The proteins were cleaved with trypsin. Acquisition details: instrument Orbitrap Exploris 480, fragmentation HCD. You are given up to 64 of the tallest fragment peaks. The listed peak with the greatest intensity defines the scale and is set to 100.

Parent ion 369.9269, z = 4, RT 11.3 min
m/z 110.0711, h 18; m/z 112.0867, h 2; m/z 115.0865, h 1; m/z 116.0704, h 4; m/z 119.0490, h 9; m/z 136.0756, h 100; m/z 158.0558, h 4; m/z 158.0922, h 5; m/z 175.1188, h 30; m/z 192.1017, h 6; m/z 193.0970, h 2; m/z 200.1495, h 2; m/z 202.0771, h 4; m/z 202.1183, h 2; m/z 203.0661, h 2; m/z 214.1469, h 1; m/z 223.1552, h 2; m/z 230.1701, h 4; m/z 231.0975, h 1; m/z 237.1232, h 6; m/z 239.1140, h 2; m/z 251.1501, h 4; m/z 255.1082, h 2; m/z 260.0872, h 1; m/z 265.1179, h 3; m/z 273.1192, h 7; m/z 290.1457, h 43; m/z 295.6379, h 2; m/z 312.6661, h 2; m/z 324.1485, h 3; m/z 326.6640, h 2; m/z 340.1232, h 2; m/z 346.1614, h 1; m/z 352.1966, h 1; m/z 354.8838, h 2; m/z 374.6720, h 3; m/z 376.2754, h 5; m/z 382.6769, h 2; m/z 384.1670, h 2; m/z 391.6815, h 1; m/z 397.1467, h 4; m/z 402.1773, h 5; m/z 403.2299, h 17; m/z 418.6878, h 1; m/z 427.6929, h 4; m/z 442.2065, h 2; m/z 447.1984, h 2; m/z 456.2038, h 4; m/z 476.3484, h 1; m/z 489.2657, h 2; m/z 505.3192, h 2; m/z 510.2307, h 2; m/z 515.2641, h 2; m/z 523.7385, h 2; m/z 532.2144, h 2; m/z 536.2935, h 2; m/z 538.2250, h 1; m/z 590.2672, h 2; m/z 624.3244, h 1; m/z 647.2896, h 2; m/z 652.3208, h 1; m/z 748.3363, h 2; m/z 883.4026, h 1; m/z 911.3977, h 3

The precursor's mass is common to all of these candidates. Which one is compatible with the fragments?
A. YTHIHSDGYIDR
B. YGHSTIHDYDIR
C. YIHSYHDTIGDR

(A)
Match counts for b and y ions: 12 for A, 5 for B and 2 for C.

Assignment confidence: 99%
Peak annotations:
- 110.0711: imm H
- 112.0867: imm R-NH3
- 136.0756: imm Y
- 158.0922: y1-NH3
- 175.1188: y1
- 202.1183: y3++
- 203.0661: int SD
- 223.1552: int HI-CO
- 237.1232: a2
- 239.1140: int TH
- 251.1501: int HI
- 260.0872: int SDG
- 265.1179: b2
- 273.1192: y2-NH3
- 290.1457: y2
- 326.6640: b5++
- 340.1232: int HSD
- 352.1966: int THI
- 384.1670: b3-H2O
- 397.1467: int HSDG
- 402.1773: b3
- 403.2299: y3
- 418.6878: b7-H2O++
- 427.6929: b7++
- 447.1984: b8-H2O++
- 456.2038: b8++
- 515.2641: b4
- 624.3244: a5
- 652.3208: b5
- 883.4026: a8
- 911.3977: b8